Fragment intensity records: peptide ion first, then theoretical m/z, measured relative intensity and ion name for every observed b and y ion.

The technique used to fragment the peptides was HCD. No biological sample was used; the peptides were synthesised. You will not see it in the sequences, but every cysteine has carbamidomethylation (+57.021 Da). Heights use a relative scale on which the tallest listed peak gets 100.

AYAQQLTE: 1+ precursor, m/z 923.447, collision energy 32
#1 148.060,6 [y1]
#2 235.108,100 [b2]
#3 249.108,40 [y2]
#4 306.145,57 [b3]
#5 362.192,5 [y3]
#6 434.203,68 [b4]
#7 490.251,18 [y4]
#8 562.262,55 [b5]
#9 618.309,8 [y5]
#10 675.346,33 [b6]
#11 776.394,5 [b7]

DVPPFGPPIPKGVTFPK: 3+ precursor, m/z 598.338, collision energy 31
#1 147.113,7 [y1]
#2 215.103,17 [b2]
#3 244.166,60 [y2]
#4 312.155,3 [b3]
#5 391.234,7 [y3]
#6 437.263,97 [y8++]
#7 492.282,7 [y4]
#8 590.858,27 [y11++]
#9 591.350,20 [y5]
#10 619.369,30 [y12++]
#11 648.372,47 [y6]
#12 692.903,30 [y13++]
#13 741.429,100 [y14++]
#14 776.466,17 [y7]
#15 789.956,77 [y15++]
#16 873.519,77 [y8]
#17 1083.656,7 [y10]
#18 1237.730,3 [y12]

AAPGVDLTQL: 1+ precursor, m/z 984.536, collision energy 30
#1 260.160,11 [y2]
#2 297.156,9 [b4]
#3 361.208,9 [y3]
#4 396.224,10 [b5]
#5 474.292,3 [y4]
#6 511.251,4 [b6]
#7 589.319,3 [y5]
#8 624.335,14 [b7]
#9 725.383,10 [b8]
#10 842.462,100 [y8]
#11 853.441,5 [b9]
#12 913.499,2 [y9]

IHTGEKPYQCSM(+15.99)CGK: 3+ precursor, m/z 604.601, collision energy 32
#1 147.113,8 [y1]
#2 204.134,8 [y2]
#3 251.150,100 [b2]
#4 352.198,6 [b3]
#5 364.165,10 [y3]
#6 463.740,3 [b8++]
#7 538.262,6 [b5]
#8 573.722,9 [y9++]
#9 598.232,5 [y5]
#10 637.770,8 [y10++]
#11 730.802,16 [y12++]
#12 758.263,12 [y6]
#13 781.326,77 [y13++]
#14 849.855,4 [y14++]
#15 886.322,7 [y7]
#16 1049.385,4 [y8]
#17 1146.438,34 [y9]

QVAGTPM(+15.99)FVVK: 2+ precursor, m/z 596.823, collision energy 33
#1 147.113,29 [y1]
#2 228.134,27 [b2]
#3 246.181,25 [y2]
#4 299.171,7 [b3]
#5 345.250,11 [y3]
#6 368.707,26 [y6++]
#7 419.231,5 [y7++]
#8 492.318,16 [y4]
#9 639.353,7 [y5]
#10 736.406,100 [y6]
#11 837.454,13 [y7]
#12 894.475,27 [y8]
#13 965.512,64 [y9]
#14 1046.534,2 [b10]
#15 1064.581,6 [y10]

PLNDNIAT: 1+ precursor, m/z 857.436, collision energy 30
#1 211.144,30 [b2]
#2 325.187,58 [b3]
#3 440.214,100 [b4]
#4 554.257,98 [b5]
#5 667.341,100 [b6]